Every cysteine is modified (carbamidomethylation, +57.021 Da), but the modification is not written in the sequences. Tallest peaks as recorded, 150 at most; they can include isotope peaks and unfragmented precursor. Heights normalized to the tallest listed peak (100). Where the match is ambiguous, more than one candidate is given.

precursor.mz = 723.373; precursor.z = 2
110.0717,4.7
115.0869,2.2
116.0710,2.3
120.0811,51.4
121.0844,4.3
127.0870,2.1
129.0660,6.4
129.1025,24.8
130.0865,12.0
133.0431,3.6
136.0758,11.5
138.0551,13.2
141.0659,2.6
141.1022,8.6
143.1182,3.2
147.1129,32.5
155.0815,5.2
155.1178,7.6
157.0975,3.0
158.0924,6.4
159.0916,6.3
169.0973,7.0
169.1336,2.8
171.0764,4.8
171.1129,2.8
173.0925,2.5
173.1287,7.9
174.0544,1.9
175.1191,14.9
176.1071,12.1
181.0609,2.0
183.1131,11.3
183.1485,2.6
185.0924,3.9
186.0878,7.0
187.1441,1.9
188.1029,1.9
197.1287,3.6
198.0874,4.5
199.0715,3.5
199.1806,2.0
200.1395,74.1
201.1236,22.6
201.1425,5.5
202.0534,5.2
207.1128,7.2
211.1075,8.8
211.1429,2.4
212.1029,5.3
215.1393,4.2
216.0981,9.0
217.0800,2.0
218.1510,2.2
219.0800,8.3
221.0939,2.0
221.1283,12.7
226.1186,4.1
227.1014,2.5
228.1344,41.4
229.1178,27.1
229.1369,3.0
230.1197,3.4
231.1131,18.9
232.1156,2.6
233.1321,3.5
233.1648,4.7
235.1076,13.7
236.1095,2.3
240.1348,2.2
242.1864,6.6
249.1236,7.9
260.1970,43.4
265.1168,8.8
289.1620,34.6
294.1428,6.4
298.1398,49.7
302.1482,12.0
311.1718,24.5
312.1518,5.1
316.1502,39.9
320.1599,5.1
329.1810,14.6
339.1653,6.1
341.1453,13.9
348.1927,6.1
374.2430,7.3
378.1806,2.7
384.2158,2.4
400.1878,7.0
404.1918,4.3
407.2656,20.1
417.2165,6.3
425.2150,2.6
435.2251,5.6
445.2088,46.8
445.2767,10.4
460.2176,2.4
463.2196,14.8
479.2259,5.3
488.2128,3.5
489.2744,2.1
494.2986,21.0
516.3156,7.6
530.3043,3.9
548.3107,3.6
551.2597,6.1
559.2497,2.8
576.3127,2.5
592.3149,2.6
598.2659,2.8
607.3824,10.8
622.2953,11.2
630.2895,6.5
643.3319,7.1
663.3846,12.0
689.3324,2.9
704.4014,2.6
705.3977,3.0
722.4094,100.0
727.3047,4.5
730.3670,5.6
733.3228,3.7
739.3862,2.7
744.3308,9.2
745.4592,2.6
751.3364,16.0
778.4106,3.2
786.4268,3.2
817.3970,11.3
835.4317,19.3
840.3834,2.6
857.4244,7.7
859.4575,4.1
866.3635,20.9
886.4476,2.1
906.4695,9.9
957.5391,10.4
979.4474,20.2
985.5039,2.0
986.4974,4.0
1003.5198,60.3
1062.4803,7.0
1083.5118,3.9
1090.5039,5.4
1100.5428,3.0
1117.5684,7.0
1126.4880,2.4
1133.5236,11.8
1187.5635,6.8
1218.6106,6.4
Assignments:
- y(1) +K, 147.1129
- y(2) +I, 260.1970
- y(3) +N, 374.2430
- y(4) +A, 445.2767
- y(5) +A, 516.3156
- y(6) +F, 663.3846
- y(7) +D, 778.4106
- y(8) +G, 835.4317
- y(9) +A, 906.4695
- y(10) +P, 1003.5198
- y(11) +N, 1117.5684
- y(12) +T, 1218.6106
- b(2) +NL, 228.1344
- b(3) +T, 329.1810
- y(1)-H2O, 129.1025
- y(1)-NH3, 130.0865
- y(2)-H2O, 242.1864
- y(10)-H2O, 985.5039
- y(10)-NH3, 986.4974
- y(11)-NH3, 1100.5428
- b(2)-NH3, 211.1075
- b(3)-H2O, 311.1718
- b(3)-NH3, 312.1518
- b(4)-H2O, 425.2150
- a(2), 200.1395
- internal PAG, 226.1186
- internal PAGD, 341.1453
- internal FAAN, 404.1918
- internal PAGDF, 488.2128
- internal PAGDFA, 559.2497
- F immonium, 120.0811
- F immonium M+1, 121.0844
- a(2) M+1, 201.1425
- b(2) M+1, 229.1369
Top hit: NLTNPAGDFAANIK 99%
Mods: none
Elemental formula: C63H100N18O21
Share of listed intensity explained: 35%
Stretches of unproven order: N1-L2

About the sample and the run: Species in the dataset: Spodoptera frugiperda and Trichoplusia ni. Sample details: strain: Sf21; material: cells; extract: tryptic peptides, high pH reversed-phase prefractionated; method: MaxQuant Andromeda peak list, HCD FTMS. The peptides result from digestion with trypsin. The peak lists were processed by MaxQuant, which moves fragments of known charge to their 1+ m/z.